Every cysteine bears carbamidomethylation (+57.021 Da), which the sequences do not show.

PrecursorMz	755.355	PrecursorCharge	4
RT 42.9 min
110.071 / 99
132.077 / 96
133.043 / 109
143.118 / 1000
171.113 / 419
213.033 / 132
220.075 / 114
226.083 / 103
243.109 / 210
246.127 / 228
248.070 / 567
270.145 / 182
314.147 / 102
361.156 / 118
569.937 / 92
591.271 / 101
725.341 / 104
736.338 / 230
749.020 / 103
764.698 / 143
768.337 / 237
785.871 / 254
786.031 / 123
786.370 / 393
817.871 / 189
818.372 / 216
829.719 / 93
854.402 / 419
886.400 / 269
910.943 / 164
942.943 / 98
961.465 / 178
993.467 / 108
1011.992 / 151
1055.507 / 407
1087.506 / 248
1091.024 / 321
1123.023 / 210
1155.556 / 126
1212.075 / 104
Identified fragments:
110.071: Imm-H
133.043: Imm-C(cam)
143.118: a2
171.113: b2
314.147: int. NQA
361.156: int. SCL
591.271: y14 3+
725.341: y18 3+
736.338: y12-CH4SO 2+
749.020: y19 3+
768.337: y12 2+
785.871: y13-CH4SO 2+
786.370: y13-CH4SO 2+ iso1
817.871: y13 2+
818.372: y13 2+ iso1
829.719: y21 3+
854.402: y14-CH4SO 2+
886.400: y14 2+
910.943: y15-CH4SO 2+
942.943: y15 2+
961.465: y16-CH4SO 2+
993.467: y16 2+
1055.507: y18-CH4SO 2+
1087.506: y18 2+
1091.024: y19-CH4SO 2+
1123.023: y19 2+
Interpretation: AVSCLNQASTTLHVNCSHCKRPM(+15.99)SSR as its M+1 isotope (confidence 65%); AVSCLN(+0.98)QASTTLHVNCSHCKRPM(+15.99)SSR (confidence 15%); AVSCLNQ(+0.98)ASTTLHVNCSHCKRPM(+15.99)SSR (confidence 5%)
From protein: GATOR2 complex protein WDR24 (WDR24, Q96S15)
Organism: Homo sapiens

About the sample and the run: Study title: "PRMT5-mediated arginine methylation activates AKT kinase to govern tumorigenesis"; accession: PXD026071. The sample was sourced from Homo sapiens. HA-AKT1 immunoprecipitated from transfected HEK293T cells, SDS-PAGE band excised, trypsin digested; EASY nLC 1200, C18 50 cm column, 180 min gradient; Orbitrap Fusion Lumos DDA with HCD; MaxQuant search. Sample conditions: strain: HEK293T; material: cells; genotype: HA-AKT1 overexpression; time: 48 h post transfection; extract: HA immunoprecipitation, AKT1 gel band. The sample was digested using trypsin. Data were collected with HCD fragmentation on Orbitrap Fusion Lumos.